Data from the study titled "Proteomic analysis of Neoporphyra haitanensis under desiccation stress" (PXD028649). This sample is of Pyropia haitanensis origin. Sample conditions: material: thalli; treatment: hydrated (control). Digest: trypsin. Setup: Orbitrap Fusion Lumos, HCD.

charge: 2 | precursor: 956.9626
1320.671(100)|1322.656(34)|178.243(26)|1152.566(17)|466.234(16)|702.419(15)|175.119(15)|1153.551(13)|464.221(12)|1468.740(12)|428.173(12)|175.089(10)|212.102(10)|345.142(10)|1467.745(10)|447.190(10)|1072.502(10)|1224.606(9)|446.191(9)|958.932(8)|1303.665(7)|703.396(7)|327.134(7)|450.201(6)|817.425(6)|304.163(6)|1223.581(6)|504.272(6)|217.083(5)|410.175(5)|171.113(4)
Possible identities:
1. TDQTFPAGFMDVVSIER	99%
Chemical formula: C84H129N21O28S; Precursor error: +3.6 ppm; Cleavages seen: 8 of 16; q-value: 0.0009; Protein match: Uncharacterized protein (I4F81_002463, A0ACC3BQ52); Neutral mass: 1911.911 Da; Order not shown by the fragments: T1-D2, P6-A7, G8-D11, V12-I15
Peak assignments:
ion	m/z
y1	175.119
b2	217.083
y2	304.163
b3-H2O	327.134
b3	345.142
b4	446.191
y8-NH3++	466.234
y6	702.419
y10	1152.566
y12	1320.671
y13	1467.745
y13 isotope	1468.740